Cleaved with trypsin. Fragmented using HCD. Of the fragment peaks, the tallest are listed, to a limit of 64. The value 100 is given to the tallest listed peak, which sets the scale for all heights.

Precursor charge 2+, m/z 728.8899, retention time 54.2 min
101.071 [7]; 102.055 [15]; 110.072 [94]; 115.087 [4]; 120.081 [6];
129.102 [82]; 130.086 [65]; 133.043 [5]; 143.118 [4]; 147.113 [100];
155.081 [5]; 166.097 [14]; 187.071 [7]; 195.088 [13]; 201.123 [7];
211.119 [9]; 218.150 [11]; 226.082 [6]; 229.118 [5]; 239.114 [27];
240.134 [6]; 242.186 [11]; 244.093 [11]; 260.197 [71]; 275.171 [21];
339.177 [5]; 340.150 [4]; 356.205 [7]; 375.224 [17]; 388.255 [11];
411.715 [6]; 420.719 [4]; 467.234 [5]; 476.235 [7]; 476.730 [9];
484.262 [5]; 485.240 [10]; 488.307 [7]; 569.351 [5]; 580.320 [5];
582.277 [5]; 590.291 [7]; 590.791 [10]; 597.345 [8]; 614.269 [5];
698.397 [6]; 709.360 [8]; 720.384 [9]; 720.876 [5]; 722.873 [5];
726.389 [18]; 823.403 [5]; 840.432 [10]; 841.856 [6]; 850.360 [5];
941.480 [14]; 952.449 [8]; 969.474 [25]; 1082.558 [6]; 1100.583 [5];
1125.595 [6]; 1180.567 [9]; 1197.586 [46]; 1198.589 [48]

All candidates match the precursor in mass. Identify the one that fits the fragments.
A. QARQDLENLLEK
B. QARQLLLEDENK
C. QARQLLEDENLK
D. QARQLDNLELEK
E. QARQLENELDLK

E; QARQLENELDLK.

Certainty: 99%
Fragment ions:
* 101.07 = a1
* 102.06 = imm. E
* 129.10 = y1-H2O
* 130.09 = y1-NH3
* 147.11 = y1
* 201.12 = internal LD-CO
* 226.08 = internal EN-H2O
* 229.12 = internal LD
* 242.19 = y2-H2O
* 244.09 = internal EN
* 260.20 = y2
* 339.18 = b3-NH3
* 356.21 = b3
* 375.22 = y3
* 411.72 = b7-H2O++
* 420.72 = b7++
* 467.23 = b4-NH3
* 476.24 = b8-H2O++
* 476.73 = b8-NH3++
* 484.26 = b4
* 485.24 = b8++
* 488.31 = y4
* 569.35 = a5
* 580.32 = b5-NH3
* 590.29 = b10-H2O++
* 597.35 = b5
* 698.40 = a6
* 709.36 = b6-NH3
* 720.38 = parent-NH3++
* 726.39 = b6
* 823.40 = b7-NH3
* 840.43 = b7
* 941.48 = a8
* 952.45 = b8-NH3
* 969.47 = b8
* 1082.56 = b9
* 1180.57 = b10-NH3
* 1197.59 = b10
* 1198.59 = b10 iso1